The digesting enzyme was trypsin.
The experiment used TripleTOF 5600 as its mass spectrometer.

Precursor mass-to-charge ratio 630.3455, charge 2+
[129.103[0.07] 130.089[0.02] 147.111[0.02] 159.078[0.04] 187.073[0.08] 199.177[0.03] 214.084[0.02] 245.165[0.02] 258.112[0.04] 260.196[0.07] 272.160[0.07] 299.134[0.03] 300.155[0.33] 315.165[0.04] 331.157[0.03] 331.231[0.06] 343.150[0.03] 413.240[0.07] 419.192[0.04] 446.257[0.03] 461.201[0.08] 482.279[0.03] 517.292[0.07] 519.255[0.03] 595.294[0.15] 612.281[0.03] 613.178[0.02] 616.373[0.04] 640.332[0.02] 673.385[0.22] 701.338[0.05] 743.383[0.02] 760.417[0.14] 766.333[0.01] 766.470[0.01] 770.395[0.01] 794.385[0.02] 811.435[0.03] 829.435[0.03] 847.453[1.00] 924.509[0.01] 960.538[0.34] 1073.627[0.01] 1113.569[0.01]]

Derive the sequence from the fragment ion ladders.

In neutral form, the 2+ precursor at m/z 630.3455 has a mass of 1258.676 Da.

In the y series, reading runs from the C-terminus and begins at water plus a proton (19.018):
y1 147.111: +128.093 = K
y2 260.196: +113.085 = L/I
y3 331.231: +71.035 = A
y4 446.257: +115.026 = D
y5 517.292: +71.035 = A
y6 616.373: +99.081 = V
y7 673.385: +57.012 = G
y8 760.417: +87.032 = S
y9 847.453: +87.036 = S
y10 960.538: +113.085 = L/I
y11 1073.627: +113.089 = L/I
Last y ion to whole peptide (MH+): 186.06 = a gap that fits A + D, or E + G (order open)

For the b series, read from the N-terminus and start from a proton (1.007):
b ion 187.073: +186.066 = a gap that fits W, or A + D, or E + G (order open)
b ion 300.155: +113.082 = L/I
b ion 413.240: +113.085 = L/I
b ion 743.383: +330.143 = an open gap
b ion 1113.569: +370.186 = an open gap
How far from the last b ion to MH+ minus water? 128.10 = K

These steps get as far as [186.066 Da]LLSSGVADALK, leaving the gaps open. L stands for leucine or isoleucine, which have the same mass.

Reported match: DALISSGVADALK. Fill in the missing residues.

The gap of 186.066 is DA, calculated 186.064.
Its calculated mass is 1258.677 Da, and the precursor gives 1258.676.

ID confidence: 99%
Fragment matches: y1-H2O at 129.103, y1 at 147.111, a2 at 159.078, b2 at 187.073, y2 at 260.196, a3 at 272.160, b3 at 300.155, internal-SGVA at 315.165, internal-SSGV at 331.157, y3 at 331.231, b4 at 413.240, y4 at 446.257, y5 at 517.292, y6 at 616.373, y7 at 673.385, b8 at 743.383, y8 at 760.417, y9-H2O at 829.435, y9 at 847.453, y10 at 960.538, y11 at 1073.627, b12 at 1113.569